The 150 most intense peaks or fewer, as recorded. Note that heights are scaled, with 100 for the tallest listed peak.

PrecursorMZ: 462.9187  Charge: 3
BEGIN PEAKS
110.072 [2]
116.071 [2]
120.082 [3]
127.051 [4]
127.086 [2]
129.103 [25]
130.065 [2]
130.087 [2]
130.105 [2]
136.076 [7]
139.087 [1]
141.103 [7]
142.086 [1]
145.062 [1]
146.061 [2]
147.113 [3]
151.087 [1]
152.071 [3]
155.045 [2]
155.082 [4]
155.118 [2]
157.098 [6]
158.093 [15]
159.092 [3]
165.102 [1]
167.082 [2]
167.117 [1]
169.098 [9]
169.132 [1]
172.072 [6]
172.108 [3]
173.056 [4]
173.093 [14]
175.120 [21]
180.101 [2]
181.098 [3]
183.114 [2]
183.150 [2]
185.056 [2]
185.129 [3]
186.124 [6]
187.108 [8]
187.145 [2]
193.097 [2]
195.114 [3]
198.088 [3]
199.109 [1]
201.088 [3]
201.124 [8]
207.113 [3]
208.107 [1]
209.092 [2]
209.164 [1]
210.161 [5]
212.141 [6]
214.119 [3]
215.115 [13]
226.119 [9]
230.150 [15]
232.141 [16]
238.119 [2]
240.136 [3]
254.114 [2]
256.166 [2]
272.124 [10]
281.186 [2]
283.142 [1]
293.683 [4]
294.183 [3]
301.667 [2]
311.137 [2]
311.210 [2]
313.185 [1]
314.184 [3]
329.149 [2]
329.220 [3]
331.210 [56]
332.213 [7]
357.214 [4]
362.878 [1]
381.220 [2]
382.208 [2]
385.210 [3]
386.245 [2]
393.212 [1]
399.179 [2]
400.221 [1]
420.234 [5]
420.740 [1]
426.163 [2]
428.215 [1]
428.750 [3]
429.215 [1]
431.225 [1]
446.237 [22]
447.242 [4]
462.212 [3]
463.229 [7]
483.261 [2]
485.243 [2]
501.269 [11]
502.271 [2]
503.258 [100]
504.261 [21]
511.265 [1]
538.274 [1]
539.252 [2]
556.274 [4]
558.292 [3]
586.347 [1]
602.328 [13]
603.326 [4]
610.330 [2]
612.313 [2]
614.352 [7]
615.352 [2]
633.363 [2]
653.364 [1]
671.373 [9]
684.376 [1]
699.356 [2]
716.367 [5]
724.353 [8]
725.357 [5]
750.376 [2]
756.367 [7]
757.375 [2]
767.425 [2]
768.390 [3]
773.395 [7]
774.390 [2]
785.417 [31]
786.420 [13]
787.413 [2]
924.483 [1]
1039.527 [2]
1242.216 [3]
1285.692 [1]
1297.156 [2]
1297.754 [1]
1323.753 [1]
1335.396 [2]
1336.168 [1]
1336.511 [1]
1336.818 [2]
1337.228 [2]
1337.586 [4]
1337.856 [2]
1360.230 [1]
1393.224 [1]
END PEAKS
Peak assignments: 175.12 is y1, 232.14 is y2, 331.21 is y3, 446.24 is y4, 503.26 is y5, 602.33 is y6, 301.67 is y6^2, 716.37 is y7, 773.40 is y8, 1285.69 is y13, 230.15 is b2, 329.22 is b3, 386.25 is b4, 501.27 is b5, 614.35 is b6, 671.37 is b7, 785.42 is b8, 393.21 is b8^2, 158.09 is y1-NH3, 215.12 is y2-NH3, 314.18 is y3-NH3, 429.22 is y4-NH3, 485.24 is y5-H2O, 756.37 is y8-NH3, 212.14 is b2-H2O, 311.21 is b3-H2O, 483.26 is b5-H2O, 653.36 is b7-H2O, 768.39 is b8-NH3, 924.48 is b10-NH3, 129.10 is internal VG-CO, 145.06 is internal GD-CO, 157.10 is internal VG, 172.07 is internal GN, 173.06 is internal GD, 186.12 is internal NV-CO, 214.12 is internal NV, 272.12 is internal VGD, 329.15 is internal GDVG, 385.21 is internal VGDI, 400.22 is internal KVGD, 130.11 is internal VG-CO isotope, 332.21 is y3 isotope, 447.24 is y4 isotope, 502.27 is b5 isotope, 504.26 is y5 isotope, 603.33 is y6 isotope, 615.35 is b6 isotope, 757.38 is y8-NH3 isotope, 786.42 is b8 isotope
Peptide: TKVGDIGNVGDVGR
Chance of being right: 0.98
Theoretical neutral mass: 1385.7263 Da
Error: +5.7 ppm
Share of listed intensity explained: 64%
Backbone bonds with an ion: 13 of 13
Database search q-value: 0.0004
Taxon: Mytilus galloprovincialis
Order not fixed by the main ion series: none

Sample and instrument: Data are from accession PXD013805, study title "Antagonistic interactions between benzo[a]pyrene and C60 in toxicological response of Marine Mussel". The sample was sourced from Mytilus galloprovincialis. Recorded for this sample: material: digestive gland. Proteins were digested with trypsin. Data were collected on LTQ Orbitrap Velos.